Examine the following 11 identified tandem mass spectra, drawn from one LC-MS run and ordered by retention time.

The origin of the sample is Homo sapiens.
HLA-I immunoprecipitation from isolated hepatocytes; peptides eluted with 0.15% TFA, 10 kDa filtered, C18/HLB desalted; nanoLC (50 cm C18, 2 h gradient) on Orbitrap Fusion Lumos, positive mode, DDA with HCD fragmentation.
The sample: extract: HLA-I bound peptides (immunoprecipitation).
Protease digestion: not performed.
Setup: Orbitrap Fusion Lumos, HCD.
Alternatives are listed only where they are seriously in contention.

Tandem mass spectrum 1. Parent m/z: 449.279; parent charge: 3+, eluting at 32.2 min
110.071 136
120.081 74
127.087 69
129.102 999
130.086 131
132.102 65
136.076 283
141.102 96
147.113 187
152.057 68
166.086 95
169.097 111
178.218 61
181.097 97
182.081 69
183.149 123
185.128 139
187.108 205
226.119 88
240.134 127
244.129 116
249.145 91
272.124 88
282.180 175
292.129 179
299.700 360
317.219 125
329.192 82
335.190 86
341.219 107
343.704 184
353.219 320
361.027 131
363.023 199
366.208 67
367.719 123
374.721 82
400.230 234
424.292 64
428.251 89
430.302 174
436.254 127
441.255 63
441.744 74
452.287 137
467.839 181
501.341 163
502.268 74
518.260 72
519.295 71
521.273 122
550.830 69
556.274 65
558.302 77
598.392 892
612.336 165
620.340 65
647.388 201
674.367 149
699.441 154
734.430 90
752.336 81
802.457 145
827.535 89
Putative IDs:
1. KVYQKTPALAVK, 0.99
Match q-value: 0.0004; Source protein: Ferroportin (SLC40A1, Q9NP59); Order not fixed by the main ion series: K1-Q4
Peak annotations: y(1) +K = 147.113, y(3) +AV = 317.219, y(4) +L = 430.302, y(5) +A = 501.341, y(6) +P = 598.392, y(6)++ = 299.700, y(7) +T = 699.441, y(8) +K = 827.535, b(4) = 519.295, b(5) +K = 647.388, b(6)++ +T = 374.721, b(10)++ = 550.830, y(1)-H2O = 129.102, y(1)-NH3 = 130.086, y(7)-H2O++ = 341.219, b(4)-NH3 = 502.268, b(6)-NH3++ = 366.208, internal PAL = 282.180, internal PALA = 353.219, internal PALAV = 452.287, internal YQKT = 521.273, imm Y = 136.076

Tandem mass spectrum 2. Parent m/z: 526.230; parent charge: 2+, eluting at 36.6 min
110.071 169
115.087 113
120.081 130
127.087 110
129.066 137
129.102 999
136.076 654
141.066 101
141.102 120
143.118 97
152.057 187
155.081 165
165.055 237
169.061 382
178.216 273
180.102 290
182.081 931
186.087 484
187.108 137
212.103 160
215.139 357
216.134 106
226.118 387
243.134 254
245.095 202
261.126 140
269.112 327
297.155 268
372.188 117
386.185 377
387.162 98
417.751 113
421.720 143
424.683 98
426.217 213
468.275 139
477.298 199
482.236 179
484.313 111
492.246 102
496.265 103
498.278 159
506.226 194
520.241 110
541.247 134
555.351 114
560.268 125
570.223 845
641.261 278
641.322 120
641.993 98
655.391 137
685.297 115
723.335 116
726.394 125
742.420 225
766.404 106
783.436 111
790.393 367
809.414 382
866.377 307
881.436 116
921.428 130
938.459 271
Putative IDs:
1. GQPQAPM[+15.9949]GSY, 0.99
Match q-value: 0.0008; Source protein: Nuclear receptor coactivator 5 (NCOA5, Q9HCD5); Order not fixed by the main ion series: G1-Q2, P3-Q4, P6-G8
Peak annotations: y(1) +Y = 182.081, y(2) +S = 269.112, y(5) +PM[+15.9949]G = 570.223, y(6) +A = 641.261, y(8) +PQ = 866.377, b(2) +GQ = 186.087, b(5) +PQA = 482.236, y(5)-CH4SO = 506.226, b(2)-NH3 = 169.061, internal PQA = 297.155, internal PQAPM[+15.9949] = 541.247, imm Y = 136.076

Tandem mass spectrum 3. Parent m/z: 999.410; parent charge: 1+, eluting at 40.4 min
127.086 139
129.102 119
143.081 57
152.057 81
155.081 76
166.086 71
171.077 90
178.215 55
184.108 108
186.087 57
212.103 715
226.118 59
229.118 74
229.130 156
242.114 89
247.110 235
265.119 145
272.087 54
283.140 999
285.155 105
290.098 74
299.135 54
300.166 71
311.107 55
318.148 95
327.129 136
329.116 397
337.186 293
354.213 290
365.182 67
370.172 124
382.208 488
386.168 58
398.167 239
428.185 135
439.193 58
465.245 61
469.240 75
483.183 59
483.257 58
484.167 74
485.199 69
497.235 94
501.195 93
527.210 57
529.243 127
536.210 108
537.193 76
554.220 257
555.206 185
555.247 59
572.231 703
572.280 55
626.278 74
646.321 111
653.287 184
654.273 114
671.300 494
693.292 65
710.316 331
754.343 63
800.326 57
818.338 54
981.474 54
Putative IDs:
1. SSDPNAVM[+15.9949]Y, 0.99
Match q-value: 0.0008; Source protein: Matrilysin (MMP7, P09237); Order not fixed by the main ion series: S1-D3, P4-N5
Peak annotations: y(2) +M[+15.9949]Y = 329.116, y(3) +V = 428.185, y(6) +PNA = 710.316, b(3) +SSD = 290.098, b(5) +PN = 501.195, b(6) +A = 572.231, b(7) +V = 671.300, b(8) +M[+15.9949] = 818.338, y(2)-CH4SO = 265.119, y(2)-H2O = 311.107, y(6)-CH4SO = 646.321, y(6)-NH3 = 693.292, b(5)-H2O = 483.183, b(5)-NH3 = 484.167, b(6)-H2O = 554.220, b(6)-NH3 = 555.206, b(7)-H2O = 653.287, b(7)-NH3 = 654.273, b(8)-H2O = 800.326, internal PNA = 283.140, internal NAV = 285.155, internal AVM[+15.9949] = 318.148, internal DPN = 327.129, internal PNAV = 382.208, internal DPNA = 398.167, internal PNAVM[+15.9949] = 529.243

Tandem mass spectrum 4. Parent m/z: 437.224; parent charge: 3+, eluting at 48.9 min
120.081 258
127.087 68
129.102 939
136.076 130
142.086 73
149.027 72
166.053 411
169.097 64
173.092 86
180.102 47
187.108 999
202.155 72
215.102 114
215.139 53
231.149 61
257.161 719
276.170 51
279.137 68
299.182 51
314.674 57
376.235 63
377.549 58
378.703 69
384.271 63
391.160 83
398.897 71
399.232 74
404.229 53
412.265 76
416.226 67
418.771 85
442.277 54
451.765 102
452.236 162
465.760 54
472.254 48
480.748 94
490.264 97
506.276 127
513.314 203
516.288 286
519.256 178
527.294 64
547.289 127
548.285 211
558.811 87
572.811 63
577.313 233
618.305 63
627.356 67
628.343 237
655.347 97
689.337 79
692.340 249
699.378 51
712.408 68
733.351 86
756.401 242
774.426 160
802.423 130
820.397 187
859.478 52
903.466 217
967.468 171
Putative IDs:
1. DVKFGADARALM[+15.9949], 0.99
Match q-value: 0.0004; Source protein: 60 kDa heat shock protein, mitochondrial (HSPD1, P10809); Order not fixed by the main ion series: D1-V2
Peak annotations: y(1) +M[+15.9949] = 166.053, y(2) +L = 279.137, y(4) +RA = 506.276, y(5) +A = 577.313, y(6) +D = 692.340, y(8) +GA = 820.397, y(9) +F = 967.468, y(10)++ +K = 548.285, b(2) +DV = 215.102, b(4) +KF = 490.264, b(5) +G = 547.289, b(7) +AD = 733.351, b(9)++ +AR = 480.748, b(11)++ +AL = 572.811, y(2)-CH4SO = 215.139, y(4)-CH4SO = 442.277, y(5)-CH4SO = 513.314, y(6)-CH4SO = 628.343, y(7)-CH4SO = 699.378, y(8)-CH4SO = 756.401, y(9)-CH4SO = 903.466, y(10)-CH4SO++ = 516.288, b(4)-H2O = 472.254, a(2) = 187.108, internal ARA = 299.182, internal FGAD = 391.160, internal KFGA = 404.229, internal ARAL = 412.265, imm F = 120.081

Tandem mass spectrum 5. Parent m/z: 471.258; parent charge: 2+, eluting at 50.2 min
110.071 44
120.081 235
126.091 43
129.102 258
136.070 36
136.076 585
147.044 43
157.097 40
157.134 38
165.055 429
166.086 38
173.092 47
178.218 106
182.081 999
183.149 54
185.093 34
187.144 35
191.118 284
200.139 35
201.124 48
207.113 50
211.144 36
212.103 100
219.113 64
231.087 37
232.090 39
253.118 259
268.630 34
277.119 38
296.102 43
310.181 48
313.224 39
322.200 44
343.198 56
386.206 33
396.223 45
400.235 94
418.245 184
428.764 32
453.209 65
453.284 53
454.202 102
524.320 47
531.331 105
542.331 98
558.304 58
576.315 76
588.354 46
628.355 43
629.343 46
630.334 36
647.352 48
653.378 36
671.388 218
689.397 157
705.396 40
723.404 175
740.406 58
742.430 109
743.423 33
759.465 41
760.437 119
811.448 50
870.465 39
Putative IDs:
1. AFKAIGTAY, 0.99
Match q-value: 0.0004; Source protein: DnaJ homolog subfamily B member 12 (DNAJB12, Q9NXW2); Order not fixed by the main ion series: K3-A4
Peak annotations: y(1) +Y = 182.081, y(2) +A = 253.118, y(7) = 723.404, y(8) +F = 870.465, b(2) +AF = 219.113, b(4) +KA = 418.245, b(5) +I = 531.331, b(6) +G = 588.354, b(7) +T = 689.397, b(8) +A = 760.437, y(7)-H2O = 705.396, b(4)-H2O = 400.235, b(7)-H2O = 671.388, b(8)-H2O = 742.430, a(2) = 191.118, internal TA = 173.092, internal KA = 200.139, internal KAI = 313.224, internal AIGT = 343.198, imm F = 120.081, imm Y = 136.076

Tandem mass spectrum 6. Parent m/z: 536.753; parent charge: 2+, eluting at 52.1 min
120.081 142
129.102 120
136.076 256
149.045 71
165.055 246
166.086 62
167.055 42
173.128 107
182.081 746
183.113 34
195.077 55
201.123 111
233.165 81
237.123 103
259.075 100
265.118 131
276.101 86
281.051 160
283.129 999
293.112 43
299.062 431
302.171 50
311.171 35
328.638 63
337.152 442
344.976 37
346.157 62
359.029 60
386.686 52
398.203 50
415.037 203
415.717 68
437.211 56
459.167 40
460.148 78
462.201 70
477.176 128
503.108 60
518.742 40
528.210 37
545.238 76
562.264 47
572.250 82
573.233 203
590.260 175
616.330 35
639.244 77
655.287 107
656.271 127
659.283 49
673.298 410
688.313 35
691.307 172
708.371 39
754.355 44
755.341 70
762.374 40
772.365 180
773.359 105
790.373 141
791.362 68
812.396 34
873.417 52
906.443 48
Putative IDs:
1. QM[+15.9949]SNITVTY, 0.99
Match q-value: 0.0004; Source protein: Small nuclear ribonucleoprotein Sm D3 (SNRPD3, P62318); Order not fixed by the main ion series: Q1-M2, S3-N4
Peak annotations: y(1) +Y = 182.081, y(2) +T = 283.129, b(2) +QM[+15.9949] = 276.101, b(4) +SN = 477.176, b(5) +I = 590.260, b(6) +T = 691.307, b(7) +V = 790.373, y(2)-H2O = 265.118, b(2)-NH3 = 259.075, b(4)-H2O = 459.167, b(4)-NH3 = 460.148, b(5)-H2O = 572.250, b(5)-NH3 = 573.233, b(6)-H2O = 673.298, b(7)-H2O = 772.365, b(8)-H2O = 873.417, a(5) = 562.264, internal TV-CO = 173.128, internal TV-H2O = 183.113, internal TV = 201.123, internal TVT = 302.171, internal M[+15.9949]SNI = 462.201, imm Y = 136.076

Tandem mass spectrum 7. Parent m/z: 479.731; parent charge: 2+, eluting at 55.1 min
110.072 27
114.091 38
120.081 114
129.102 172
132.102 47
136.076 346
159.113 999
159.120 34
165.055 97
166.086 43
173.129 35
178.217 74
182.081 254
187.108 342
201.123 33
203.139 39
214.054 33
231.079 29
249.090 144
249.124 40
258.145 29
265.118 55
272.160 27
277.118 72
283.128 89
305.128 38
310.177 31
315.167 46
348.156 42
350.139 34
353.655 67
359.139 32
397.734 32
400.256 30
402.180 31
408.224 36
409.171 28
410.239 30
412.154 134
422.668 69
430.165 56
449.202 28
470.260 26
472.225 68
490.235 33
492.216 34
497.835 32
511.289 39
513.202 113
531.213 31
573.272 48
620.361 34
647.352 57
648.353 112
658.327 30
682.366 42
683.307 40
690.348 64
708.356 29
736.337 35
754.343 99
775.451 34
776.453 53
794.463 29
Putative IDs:
1. SVAGLTM[+15.9949]TY, 0.99
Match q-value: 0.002; Source protein: Solute carrier organic anion transporter family member 1B1 (SLCO1B1, Q9Y6L6); Order not fixed by the main ion series: S1-V2
Peak annotations: y(1) +Y = 182.081, y(2) +T = 283.128, y(3) +M[+15.9949] = 430.165, y(4) +T = 531.213, b(2) +SV = 187.108, b(3) +A = 258.145, b(4) +G = 315.167, y(2)-H2O = 265.118, y(3)-H2O = 412.154, y(4)-H2O = 513.202, y(6)-H2O = 683.307, y(7)-CH4SO = 708.356, y(7)-H2O = 754.343, b(5)-H2O = 410.239, b(6)-H2O = 511.289, b(7)-H2O = 658.327, a(2) = 159.113, internal TM[+15.9949]-H2O = 231.079, internal TM[+15.9949] = 249.090, internal GLT = 272.160, internal TM[+15.9949]T = 350.139, imm Y = 136.076

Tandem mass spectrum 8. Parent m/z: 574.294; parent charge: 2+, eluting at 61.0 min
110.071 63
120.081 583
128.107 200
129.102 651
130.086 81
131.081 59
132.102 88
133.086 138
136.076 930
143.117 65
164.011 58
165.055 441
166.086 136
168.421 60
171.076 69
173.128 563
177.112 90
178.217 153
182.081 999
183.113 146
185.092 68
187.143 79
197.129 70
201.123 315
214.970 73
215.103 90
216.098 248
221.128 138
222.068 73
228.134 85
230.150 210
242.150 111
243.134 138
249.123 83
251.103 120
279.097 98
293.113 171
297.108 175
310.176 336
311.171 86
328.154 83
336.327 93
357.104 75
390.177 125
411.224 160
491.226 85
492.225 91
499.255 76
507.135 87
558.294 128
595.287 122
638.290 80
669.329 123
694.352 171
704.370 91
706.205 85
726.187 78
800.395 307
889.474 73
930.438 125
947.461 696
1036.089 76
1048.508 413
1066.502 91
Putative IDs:
1. VTFNQFTKY, 0.99
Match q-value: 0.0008; Source protein: Stabilin-1 (STAB1, Q9NY15); Order not fixed by the main ion series: N4-Q5
Peak annotations: y(1) +Y = 182.081, y(2) +K = 310.176, y(3) +T = 411.224, y(4) +F = 558.294, y(6) +NQ = 800.395, y(7) +F = 947.461, y(8) +T = 1048.508, b(2) +VT = 201.123, y(5)-NH3 = 669.329, y(7)-NH3 = 930.438, b(2)-H2O = 183.113, a(2) = 173.128, internal TF-CO = 221.128, internal TK = 230.150, internal TF = 249.123, internal FNQ = 390.177, internal TFNQ = 491.226, imm F = 120.081, imm Y = 136.076

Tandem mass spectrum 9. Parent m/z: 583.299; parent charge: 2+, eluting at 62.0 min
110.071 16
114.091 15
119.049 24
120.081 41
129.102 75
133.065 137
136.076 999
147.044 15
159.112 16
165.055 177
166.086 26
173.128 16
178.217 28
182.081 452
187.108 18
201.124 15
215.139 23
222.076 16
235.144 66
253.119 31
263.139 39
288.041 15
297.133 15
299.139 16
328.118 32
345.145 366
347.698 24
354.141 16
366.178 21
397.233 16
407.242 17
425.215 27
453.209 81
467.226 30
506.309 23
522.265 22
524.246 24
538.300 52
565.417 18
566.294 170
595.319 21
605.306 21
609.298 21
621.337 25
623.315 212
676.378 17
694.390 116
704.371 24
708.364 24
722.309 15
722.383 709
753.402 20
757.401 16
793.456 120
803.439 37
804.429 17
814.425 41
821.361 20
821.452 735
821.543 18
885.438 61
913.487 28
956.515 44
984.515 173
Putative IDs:
1. VTDHLGVVYY, 0.99
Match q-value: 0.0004; Source protein: DnaJ homolog subfamily B member 12 (DNAJB12, Q9NXW2); Order not fixed by the main ion series: V1-T2, D3-H4
Peak annotations: y(1) +Y = 182.081, y(2) +Y = 345.145, b(2) +VT = 201.124, b(4) +DH = 453.209, b(5) +L = 566.294, b(6) +G = 623.315, b(7) +V = 722.383, b(8) +V = 821.452, b(9) +Y = 984.515, b(6)-H2O = 605.306, b(7)-H2O = 704.371, b(8)-H2O = 803.439, a(2) = 173.128, a(4) = 425.215, a(5) = 538.300, a(6) = 595.319, a(7) = 694.390, a(8) = 793.456, a(9) = 956.515, internal VY-CO = 235.144, internal VY = 263.139, internal TDH = 354.141, internal DHL = 366.178, internal HLGV = 407.242, internal TDHL = 467.226, imm H = 110.071, imm Y = 136.076

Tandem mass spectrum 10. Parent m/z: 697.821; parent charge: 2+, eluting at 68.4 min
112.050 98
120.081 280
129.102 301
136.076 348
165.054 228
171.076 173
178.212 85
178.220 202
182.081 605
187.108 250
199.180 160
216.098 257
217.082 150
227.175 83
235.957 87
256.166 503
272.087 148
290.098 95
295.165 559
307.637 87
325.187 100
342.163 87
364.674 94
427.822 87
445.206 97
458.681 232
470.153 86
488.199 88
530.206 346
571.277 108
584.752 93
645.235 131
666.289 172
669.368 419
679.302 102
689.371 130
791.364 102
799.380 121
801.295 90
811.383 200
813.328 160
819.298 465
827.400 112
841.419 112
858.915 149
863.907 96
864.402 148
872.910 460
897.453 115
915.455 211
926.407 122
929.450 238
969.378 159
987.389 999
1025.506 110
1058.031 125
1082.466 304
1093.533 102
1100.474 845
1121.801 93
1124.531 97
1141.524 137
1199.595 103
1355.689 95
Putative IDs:
1. SSDPTTDDPALLY, 0.99
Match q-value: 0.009; Source protein: Membrane progestin receptor alpha (PAQR7, Q86WK9); Order not fixed by the main ion series: S1-D3, P4-T5, T6-D8, P9-A10
Peak annotations: y(1) +Y = 182.081, y(2) +L = 295.165, b(3) +SSD = 290.098, b(5) +PT = 488.199, b(8) +TDD = 819.298, b(10) +PA = 987.389, b(11) +L = 1100.474, b(3)-H2O = 272.087, b(8)-H2O = 801.295, b(10)-H2O = 969.378, b(11)-H2O = 1082.466, internal PTTDD = 530.206, imm Y = 136.076

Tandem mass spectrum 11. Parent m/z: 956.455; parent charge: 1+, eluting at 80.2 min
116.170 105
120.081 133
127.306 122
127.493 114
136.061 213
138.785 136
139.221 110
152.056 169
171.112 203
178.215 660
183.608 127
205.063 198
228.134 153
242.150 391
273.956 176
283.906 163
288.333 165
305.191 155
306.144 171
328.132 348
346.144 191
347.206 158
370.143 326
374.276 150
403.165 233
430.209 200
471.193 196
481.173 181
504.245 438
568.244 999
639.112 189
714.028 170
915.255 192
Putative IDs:
1. GIAFPTM[+15.9949]GF, 0.99
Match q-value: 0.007; Source protein: Sulfotransferase 2A1 (SULT2A1, Q06520); Order not fixed by the main ion series: G1-I2, M7-F9
Peak annotations: y(3) +M[+15.9949]GF = 370.143, y(4) +T = 471.193, y(5) +P = 568.244, b(2) +GI = 171.112, b(3) +A = 242.150, y(3)-CH4SO = 306.144, y(5)-CH4SO = 504.245, internal PTM[+15.9949]-H2O = 328.132, internal PTM[+15.9949] = 346.144, internal PTM[+15.9949]G = 403.165, imm F = 120.081